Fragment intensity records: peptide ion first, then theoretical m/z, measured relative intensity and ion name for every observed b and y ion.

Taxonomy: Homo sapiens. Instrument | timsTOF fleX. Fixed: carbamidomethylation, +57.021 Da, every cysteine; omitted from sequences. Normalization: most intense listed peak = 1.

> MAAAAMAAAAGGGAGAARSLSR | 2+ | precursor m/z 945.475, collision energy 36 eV
-----
(345.1591 0.443) [b4]
(462.2671 0.629) [y4]
(618.2738 0.814) [b7]
(888.5010 0.474) [y9]
(945.4281 0.505) [b12]
(945.5225 1.000) [y10]
-----

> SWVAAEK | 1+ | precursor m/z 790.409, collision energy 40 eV
-----
(274.1186 0.930) [b2]
(347.1925 0.942) [y3]
(373.1870 0.546) [b3]
(418.2296 0.965) [y4]
(444.2242 0.930) [b4]
(515.2612 0.756) [b5]
(517.2980 1.000) [y5]
(644.3038 0.860) [b6]
(703.3774 0.954) [y6]
-----

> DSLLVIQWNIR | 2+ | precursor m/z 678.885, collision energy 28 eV
-----
(288.2030 0.773) [y2]
(316.1503 0.360) [b3]
(402.2459 0.448) [y3]
(429.2344 0.756) [b4]
(528.3028 0.942) [b5]
(588.3253 0.488) [y4]
(641.3868 0.488) [b6]
(716.3839 0.610) [y5]
(769.4454 0.366) [b7]
(829.4679 1.000) [y6]
(928.5363 0.616) [y7]
(955.5247 0.122) [b8]
(1041.6204 0.593) [y8]
(1069.5676 0.209) [b9]
(1182.6517 0.186) [b10]
-----

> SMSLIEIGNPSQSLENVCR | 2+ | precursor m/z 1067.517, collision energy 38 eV
-----
(434.2180 0.584) [y3]
(532.2800 0.861) [b5]
(548.2609 0.644) [y4]
(661.3225 0.644) [b6]
(774.4066 0.693) [b7]
(790.3876 0.653) [y6]
(831.4280 0.406) [b8]
(877.4196 0.495) [y7]
(945.4710 0.574) [b9]
(1005.4782 1.000) [y8]
(1129.5558 0.822) [b11]
(1189.5630 0.228) [y10]
(1257.6144 0.604) [b12]
(1303.6060 0.723) [y11]
(1360.6274 0.188) [y12]
(1473.7114 0.089) [y13]
-----

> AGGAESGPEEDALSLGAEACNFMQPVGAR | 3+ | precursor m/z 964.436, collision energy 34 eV
-----
(303.1775 0.508) [y3]
(402.2459 0.401) [y4]
(499.2987 0.459) [y5]
(510.2582 0.745) [y9^2]
(590.2735 0.762) [y10^2]
(627.3573 0.270) [y6]
(754.3427 0.869) [y14^2]
(758.3978 0.410) [y7]
(854.4007 0.664) [y16^2]
(1184.5066 0.655) [b13]
(1253.5704 1.000) [y24^2]
(1641.7239 0.639) [b18]
-----

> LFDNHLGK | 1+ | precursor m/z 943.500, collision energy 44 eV
-----
(317.2183 0.812) [y3]
(454.2773 0.353) [y4]
(568.3202 0.741) [y5]
(627.2885 0.835) [b5]
(683.3471 0.553) [y6]
(740.3726 1.000) [b6]
(797.3940 0.988) [b7]
-----

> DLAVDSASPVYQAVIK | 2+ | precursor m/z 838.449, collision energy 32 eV
-----
(229.1183 0.305) [b2]
(260.1969 0.203) [y2]
(300.1554 0.513) [b3]
(359.2653 0.354) [y3]
(399.2238 0.934) [b4]
(430.3024 0.261) [y4]
(514.2507 0.593) [b5]
(558.3610 0.323) [y5]
(601.2828 0.407) [b6]
(672.3199 0.451) [b7]
(721.4243 0.261) [y6]
(759.3519 1.000) [b8]
(917.5455 0.920) [y8]
(955.4731 0.186) [b10]
(1004.5775 0.690) [y9]
(1075.6146 0.248) [y10]
(1118.5364 0.137) [b11]
(1162.6466 0.252) [y11]
(1246.5950 0.177) [b12]
(1277.6736 0.429) [y12]
(1317.6321 0.203) [b13]
(1376.7421 0.106) [y13]
(1416.7006 0.203) [b14]
-----

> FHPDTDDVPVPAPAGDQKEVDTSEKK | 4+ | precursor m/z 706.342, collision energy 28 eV
-----
(275.2078 0.134) [y2]
(464.1958 0.136) [b8^2]
(512.7222 0.153) [b9^2]
(562.2563 0.146) [b10^2]
(592.3301 0.125) [y5]
(707.3570 0.125) [y6]
(766.3835 0.052) [y14^2]
(801.9021 0.194) [y15^2]
(806.4254 0.086) [y7]
(828.3159 0.182) [b7]
(850.4285 1.000) [y16^2]
(899.9627 0.105) [y17^2]
(927.3843 0.234) [b8]
(948.4891 0.112) [y18^2]
(1055.5367 0.148) [y20^2]
(1123.5055 0.094) [b10]
-----

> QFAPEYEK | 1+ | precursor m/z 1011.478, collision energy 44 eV
-----
(568.2613 0.488) [y4]
(573.2667 0.712) [b5]
(665.3141 1.000) [y5]
(736.3301 0.950) [b6]
(736.3512 0.275) [y6]
(865.3727 0.612) [b7]
-----

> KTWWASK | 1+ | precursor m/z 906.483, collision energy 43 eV
-----
(416.2292 0.537) [b3]
(491.2613 0.568) [y4]
(673.3456 1.000) [b5]
(677.3406 0.621) [y5]
(760.3777 0.474) [b6]
(778.3882 0.095) [y6]
-----

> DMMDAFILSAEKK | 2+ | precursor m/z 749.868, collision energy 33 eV
-----
(275.2078 0.602) [y2]
(475.2875 0.537) [y4]
(493.1421 0.569) [b4]
(562.3195 0.496) [y5]
(564.1793 0.569) [b5]
(675.4036 0.732) [y6]
(711.2477 0.895) [b6]
(788.4876 1.000) [y7]
(824.3317 0.439) [b7]
(935.5560 0.911) [y8]
(1006.5931 0.398) [y9]
(1121.6201 0.715) [y10]
(1224.5275 0.504) [b11]
(1252.6606 0.455) [y11]
-----

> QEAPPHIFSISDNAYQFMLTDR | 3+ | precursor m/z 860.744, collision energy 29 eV
-----
(391.1936 0.289) [y3]
(537.2579 0.635) [y8^2]
(560.7929 0.545) [b10^2]
(635.3181 0.532) [y5]
(661.8224 0.628) [b12^2]
(687.3113 0.359) [y11^2]
(730.8274 1.000) [y12^2]
(754.3624 0.359) [b14^2]
(773.3940 0.269) [b7]
(782.3865 0.321) [y6]
(830.8854 0.333) [y14^2]
(835.8941 0.353) [b15^2]
(899.9234 0.647) [b16^2]
(904.4196 0.737) [y15^2]
(910.4451 0.410) [y7]
(973.4576 0.205) [b17^2]
(1073.5084 0.474) [y8]
(1120.5786 0.244) [b10]
(1144.5455 0.506) [y9]
(1162.0624 0.231) [y20^2]
(1203.5571 0.365) [b21^2]
(1258.5885 0.154) [y10]
-----

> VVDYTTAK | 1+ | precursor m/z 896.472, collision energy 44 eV
-----
(314.1711 0.752) [b3]
(319.1976 1.000) [y3]
(420.2453 0.887) [y4]
(477.2344 0.093) [b4]
(578.2820 0.763) [b5]
(583.3086 0.825) [y5]
(679.3297 0.464) [b6]
(698.3356 0.711) [y6]
(750.3668 0.268) [b7]
(797.4040 0.485) [y7]
-----